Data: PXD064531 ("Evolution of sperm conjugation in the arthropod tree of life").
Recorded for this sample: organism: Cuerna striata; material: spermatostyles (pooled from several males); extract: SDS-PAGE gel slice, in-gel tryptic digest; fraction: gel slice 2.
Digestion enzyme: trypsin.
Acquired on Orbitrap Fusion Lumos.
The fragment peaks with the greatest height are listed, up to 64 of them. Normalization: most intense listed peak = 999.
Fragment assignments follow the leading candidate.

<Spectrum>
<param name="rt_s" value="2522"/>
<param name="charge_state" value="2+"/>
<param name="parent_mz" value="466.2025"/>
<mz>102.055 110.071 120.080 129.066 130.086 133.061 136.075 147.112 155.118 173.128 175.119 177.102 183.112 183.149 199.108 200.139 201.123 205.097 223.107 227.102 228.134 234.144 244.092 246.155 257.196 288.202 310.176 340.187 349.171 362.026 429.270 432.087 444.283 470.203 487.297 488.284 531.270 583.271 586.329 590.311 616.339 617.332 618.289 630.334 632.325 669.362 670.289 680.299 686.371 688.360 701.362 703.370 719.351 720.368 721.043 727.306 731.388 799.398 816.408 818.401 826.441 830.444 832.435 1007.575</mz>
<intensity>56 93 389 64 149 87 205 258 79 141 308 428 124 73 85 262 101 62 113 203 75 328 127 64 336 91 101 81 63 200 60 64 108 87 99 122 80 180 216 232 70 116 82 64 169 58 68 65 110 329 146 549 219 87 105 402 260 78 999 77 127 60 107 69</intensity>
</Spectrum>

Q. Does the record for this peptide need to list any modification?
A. Yes. Mods: carbamidomethylation on C6.

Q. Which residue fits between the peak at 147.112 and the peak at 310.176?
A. A residue mass of 163.063, that of tyrosine (Y), matches the observed gap of 163.064.

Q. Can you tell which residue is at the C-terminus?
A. K, that is, lysine.

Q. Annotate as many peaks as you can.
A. E immonium = 102.055; F immonium = 120.080; y1-NH3 = 130.086; Y immonium = 136.075; y1 = 147.112; a2 = 177.102; b2 = 205.097; y2 = 310.176; y3 = 470.203; y5 = 670.289; y6 = 727.306

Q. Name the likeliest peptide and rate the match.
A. GFGAEC(+57.02)YK, fairly high, 95%

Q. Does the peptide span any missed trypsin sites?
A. No missed cleavages.

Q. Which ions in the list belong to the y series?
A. y1, y2, y3, y5 and y6.

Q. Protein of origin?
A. Uncharacterized protein (g.37955, A0A1B6GYM4, Cuerna arida), residues 472 to 479.